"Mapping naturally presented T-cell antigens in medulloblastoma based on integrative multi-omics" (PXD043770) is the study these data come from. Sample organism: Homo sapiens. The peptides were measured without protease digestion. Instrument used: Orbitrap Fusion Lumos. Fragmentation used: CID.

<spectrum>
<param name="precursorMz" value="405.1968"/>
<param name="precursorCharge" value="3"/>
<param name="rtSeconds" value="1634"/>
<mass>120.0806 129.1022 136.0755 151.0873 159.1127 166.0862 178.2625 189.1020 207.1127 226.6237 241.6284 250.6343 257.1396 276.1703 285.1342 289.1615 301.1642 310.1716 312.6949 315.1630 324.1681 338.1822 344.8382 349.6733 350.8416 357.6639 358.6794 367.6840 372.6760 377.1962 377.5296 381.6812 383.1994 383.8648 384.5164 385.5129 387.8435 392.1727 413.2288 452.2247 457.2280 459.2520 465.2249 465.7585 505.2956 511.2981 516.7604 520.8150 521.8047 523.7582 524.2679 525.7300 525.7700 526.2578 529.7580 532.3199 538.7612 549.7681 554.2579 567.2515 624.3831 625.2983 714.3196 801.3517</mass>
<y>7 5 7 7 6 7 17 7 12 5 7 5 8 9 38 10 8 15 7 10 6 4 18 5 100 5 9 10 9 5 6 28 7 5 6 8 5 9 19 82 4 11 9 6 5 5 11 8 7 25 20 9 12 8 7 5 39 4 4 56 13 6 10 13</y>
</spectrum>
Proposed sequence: HFKSFDNRY
Est. probability: 0.99
PTMs: none
Monoisotopic mass: 1212.5676 Da
Bond coverage: 7 of 8
Protein: von Willebrand factor (VWF, P04275)
Location: 395-403
Species: Homo sapiens
Stretches of unproven order: R8-Y9
Fragment annotation:
120.08  F immonium
136.08  Y immonium
241.63  b4-H2O++
250.63  b4++
257.14  a2
276.17  int. FK
285.13  b2
315.16  b5-H2O++
324.17  b5++
338.18  y2
357.66  y5++
372.68  b6-H2O++
381.68  b6++
392.17  y6-H2O++
413.23  b3
452.22  y3
465.22  y7++
529.76  y8-H2O++
538.76  y8++
567.25  y4
714.32  y5
801.35  y6